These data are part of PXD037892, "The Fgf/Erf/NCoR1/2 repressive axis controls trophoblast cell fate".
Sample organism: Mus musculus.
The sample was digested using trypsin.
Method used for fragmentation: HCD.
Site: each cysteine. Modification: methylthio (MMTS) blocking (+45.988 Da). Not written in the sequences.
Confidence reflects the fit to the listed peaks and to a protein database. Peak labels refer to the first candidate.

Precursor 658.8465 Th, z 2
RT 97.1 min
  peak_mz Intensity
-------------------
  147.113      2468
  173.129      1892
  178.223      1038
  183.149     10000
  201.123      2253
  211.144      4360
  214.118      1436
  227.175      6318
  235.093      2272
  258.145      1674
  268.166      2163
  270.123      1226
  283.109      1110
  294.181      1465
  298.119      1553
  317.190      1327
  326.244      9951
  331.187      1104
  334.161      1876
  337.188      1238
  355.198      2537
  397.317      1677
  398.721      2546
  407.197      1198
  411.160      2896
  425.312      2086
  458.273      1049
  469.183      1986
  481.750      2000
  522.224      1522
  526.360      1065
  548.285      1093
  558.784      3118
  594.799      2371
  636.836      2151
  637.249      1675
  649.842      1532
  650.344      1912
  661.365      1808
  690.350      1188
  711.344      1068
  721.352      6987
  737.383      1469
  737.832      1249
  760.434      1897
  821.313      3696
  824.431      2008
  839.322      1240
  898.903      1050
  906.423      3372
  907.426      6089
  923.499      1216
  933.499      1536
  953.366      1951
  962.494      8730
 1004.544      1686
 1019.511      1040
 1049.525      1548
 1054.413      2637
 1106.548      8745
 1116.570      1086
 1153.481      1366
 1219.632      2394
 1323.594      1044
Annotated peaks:
ion	m/z
y1	147.113
y2	294.181
y6	737.383
y8	962.494
y8^2+	481.750
y9	1049.525
y10	1106.548
y11	1219.632
b2	211.144
b3	268.166
b4	355.198
b4-18	337.188
a2	183.149
prec-18^2+	649.842
internal-LGS	258.145
prec-18^2+ isotope	650.344
Peptide matches:
- PLGSPQSQDLFK - 0.99
Modifications: none | Molecular formula: C59H93N15O19 | Explained intensity: 34% | Bond coverage: 7 of 11 | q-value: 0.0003 | Species: Mus musculus | Observed mass: 1315.678 Da | Stretches of unproven order: P5-Q6, S7-L10